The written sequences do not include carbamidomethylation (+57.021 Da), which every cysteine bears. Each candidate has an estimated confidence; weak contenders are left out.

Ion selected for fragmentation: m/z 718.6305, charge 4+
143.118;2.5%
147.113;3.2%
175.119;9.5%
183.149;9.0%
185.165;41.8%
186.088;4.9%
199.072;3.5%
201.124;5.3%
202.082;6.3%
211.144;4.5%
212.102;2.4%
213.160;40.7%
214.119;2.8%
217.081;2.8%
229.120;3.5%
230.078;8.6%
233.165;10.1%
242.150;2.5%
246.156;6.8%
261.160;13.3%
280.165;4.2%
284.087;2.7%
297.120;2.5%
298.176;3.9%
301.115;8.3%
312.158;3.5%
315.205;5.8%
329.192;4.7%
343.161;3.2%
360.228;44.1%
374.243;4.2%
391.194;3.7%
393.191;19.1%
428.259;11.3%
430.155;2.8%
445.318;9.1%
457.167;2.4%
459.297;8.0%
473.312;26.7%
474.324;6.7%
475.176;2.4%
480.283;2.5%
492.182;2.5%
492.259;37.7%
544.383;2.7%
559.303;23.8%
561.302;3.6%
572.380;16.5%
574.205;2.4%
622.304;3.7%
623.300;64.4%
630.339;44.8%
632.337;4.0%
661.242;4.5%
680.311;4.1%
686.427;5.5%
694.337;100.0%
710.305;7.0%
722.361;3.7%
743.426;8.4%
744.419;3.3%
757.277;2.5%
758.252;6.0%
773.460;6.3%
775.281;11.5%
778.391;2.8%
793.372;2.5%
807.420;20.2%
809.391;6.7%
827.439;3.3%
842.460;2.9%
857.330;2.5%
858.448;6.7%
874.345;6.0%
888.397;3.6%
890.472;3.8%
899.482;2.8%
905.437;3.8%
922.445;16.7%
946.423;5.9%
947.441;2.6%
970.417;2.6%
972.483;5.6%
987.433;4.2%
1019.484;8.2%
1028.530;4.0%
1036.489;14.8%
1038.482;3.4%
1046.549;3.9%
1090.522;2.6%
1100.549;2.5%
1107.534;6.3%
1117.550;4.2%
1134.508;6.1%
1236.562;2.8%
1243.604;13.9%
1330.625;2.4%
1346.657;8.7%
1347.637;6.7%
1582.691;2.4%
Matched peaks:
- 1243.604: y11
- 175.119: y1
- 710.305: y6
- 809.391: y7
- 946.423: y8
- 890.472: b8
- 391.194: y3
- 622.304: y11²⁺
- 722.361: y13²⁺
- 827.439: y15²⁺
- 143.118: a2
- 212.102: b4²⁺
Sequence: GLDHKEPILQSPISLPSLHVFGDTDR
Reliability: fairly confident, 90%
Modifications: none
Error: +0.1 ppm
Share of listed intensity explained: 7%
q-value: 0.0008
Source protein: Esterase OVCA2 (Ovca2, A6HGP6)
Position in protein: 155-180
Measured neutral mass: 2870.493 Da
Residues whose order the peaks leave open: G1-H4, K5-I8, L9-S11, P12-I13, S14-L15, P16-L18, F21-D23, T24-D25
Likely co-fragmented peptide: VIFLVNSGSEANDLAMVM[Oxidation]AR [z=3] - b2 213.160, y2 246.156, b3 360.228, y3 393.191, b4 473.312, y4 492.259, b5 572.380, y5 623.300, b6 686.427, y6 694.337, y7 807.420, y8 922.445, y9 1036.489, b10 1046.549, y10 1107.534, y11 1236.562, b13 1346.657

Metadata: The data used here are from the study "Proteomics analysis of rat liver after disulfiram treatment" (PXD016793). Organism(s): Rattus norvegicus. Recorded for this sample: strain: Sprague-Dawley; material: liver; treatment: disulfiram; dose: 100 mg/kg body weight; medium: standard diet; time: 12 weeks. Proteolytic enzyme: trypsin. Mass spectrometer Q Exactive, fragmentation HCD.